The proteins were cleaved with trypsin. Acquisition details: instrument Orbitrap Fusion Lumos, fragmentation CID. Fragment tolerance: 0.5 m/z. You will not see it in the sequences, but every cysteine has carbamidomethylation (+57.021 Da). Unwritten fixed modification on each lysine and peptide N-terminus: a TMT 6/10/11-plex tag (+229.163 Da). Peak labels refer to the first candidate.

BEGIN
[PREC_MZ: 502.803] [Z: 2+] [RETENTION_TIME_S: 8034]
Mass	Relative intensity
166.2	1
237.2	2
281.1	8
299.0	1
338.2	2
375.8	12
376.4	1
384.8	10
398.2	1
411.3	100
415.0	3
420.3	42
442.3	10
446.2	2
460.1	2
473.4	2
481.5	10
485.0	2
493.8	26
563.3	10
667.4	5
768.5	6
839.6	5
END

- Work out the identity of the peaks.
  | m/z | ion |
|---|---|
| 166.2 | y1 +F |
| 237.2 | y2 +A |
| 338.2 | y3 +T |
| 563.3 | y5 +PQ |
| 442.3 | b2 +LV |
| 667.4 | b4 +PQ |
| 768.5 | b5 +T |
| 839.6 | b6 +A |
| 493.8 | precursor-H2O^2+ |

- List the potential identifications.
  LVPQTAF
Confidence: 98%

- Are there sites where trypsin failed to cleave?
  Zero missed sites.

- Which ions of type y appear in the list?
  y1, y2, y3 and y5.